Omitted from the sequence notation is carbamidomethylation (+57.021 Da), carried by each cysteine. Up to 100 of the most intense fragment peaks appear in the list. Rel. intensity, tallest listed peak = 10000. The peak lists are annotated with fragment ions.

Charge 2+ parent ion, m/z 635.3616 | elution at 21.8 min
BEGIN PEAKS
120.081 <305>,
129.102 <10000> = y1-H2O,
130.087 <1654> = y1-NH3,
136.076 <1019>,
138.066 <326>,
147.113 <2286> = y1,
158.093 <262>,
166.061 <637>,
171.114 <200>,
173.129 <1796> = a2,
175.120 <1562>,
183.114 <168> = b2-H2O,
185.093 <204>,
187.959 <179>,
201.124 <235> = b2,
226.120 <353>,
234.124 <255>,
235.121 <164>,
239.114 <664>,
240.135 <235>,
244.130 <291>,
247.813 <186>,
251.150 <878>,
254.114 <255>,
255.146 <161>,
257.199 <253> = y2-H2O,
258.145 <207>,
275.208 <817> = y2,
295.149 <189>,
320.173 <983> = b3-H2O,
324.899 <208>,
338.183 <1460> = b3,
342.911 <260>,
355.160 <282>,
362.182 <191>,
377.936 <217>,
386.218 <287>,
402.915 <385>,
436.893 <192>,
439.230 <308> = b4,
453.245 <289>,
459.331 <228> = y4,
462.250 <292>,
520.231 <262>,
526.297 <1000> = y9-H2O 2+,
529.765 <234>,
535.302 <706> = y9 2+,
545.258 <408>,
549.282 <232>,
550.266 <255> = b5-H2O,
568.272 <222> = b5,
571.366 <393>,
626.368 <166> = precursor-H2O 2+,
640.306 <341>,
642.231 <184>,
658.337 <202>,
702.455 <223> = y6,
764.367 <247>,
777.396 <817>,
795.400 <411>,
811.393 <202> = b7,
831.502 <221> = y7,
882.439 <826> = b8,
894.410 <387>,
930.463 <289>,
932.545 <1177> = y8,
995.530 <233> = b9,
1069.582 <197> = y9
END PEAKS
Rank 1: SLHTEKDALKK
How sure: 99%
Alternatives: -
PTMs: none | Elemental formula: C55H96N16O18 | Precursor error: -0.2 ppm | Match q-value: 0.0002 | From protein: Cell division protein ZapB (TDE_2153, Q73KR4)

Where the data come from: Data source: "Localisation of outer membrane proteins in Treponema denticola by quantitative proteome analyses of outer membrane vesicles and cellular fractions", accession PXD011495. The biological source of the sample is Treponema denticola ATCC 35405. The sample: strain: ATCC 35405. Proteins were subjected to digestion with trypsin. The spectra were recorded on Q Exactive.